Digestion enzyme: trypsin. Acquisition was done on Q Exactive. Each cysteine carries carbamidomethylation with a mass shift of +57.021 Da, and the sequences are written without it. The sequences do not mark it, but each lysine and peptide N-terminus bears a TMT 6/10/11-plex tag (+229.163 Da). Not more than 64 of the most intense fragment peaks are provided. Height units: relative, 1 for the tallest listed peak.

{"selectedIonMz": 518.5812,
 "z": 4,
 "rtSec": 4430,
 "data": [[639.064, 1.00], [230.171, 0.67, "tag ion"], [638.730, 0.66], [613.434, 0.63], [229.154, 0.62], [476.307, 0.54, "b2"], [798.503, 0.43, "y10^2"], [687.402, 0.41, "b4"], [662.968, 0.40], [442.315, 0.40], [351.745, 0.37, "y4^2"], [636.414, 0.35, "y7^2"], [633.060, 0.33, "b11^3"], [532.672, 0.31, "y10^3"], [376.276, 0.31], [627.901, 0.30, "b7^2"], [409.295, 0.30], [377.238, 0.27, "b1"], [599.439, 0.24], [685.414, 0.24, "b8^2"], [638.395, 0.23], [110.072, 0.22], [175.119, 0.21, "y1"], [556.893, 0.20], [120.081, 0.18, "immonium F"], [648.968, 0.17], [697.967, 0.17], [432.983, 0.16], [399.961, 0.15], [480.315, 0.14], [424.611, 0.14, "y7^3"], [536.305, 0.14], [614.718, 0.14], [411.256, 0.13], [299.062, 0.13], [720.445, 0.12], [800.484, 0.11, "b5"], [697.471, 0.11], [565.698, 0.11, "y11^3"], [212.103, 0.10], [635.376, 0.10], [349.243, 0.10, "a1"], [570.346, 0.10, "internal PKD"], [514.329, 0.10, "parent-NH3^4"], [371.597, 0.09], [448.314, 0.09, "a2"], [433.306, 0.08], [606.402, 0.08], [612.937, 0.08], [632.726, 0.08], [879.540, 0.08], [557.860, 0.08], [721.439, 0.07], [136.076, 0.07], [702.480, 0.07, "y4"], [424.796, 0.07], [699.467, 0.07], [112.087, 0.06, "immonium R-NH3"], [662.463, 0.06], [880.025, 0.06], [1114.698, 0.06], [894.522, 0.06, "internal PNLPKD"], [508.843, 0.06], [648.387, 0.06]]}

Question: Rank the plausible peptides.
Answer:
1) FVPNLPKDKLGR: 99%

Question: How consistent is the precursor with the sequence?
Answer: Against the calculated m/z of 518.5803, the error is +1.7 ppm.

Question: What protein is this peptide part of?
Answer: Dipeptidyl peptidase 3 (Dpp3, Q99KK7), residues 114 to 125; number of other genes with the same peptide: 1.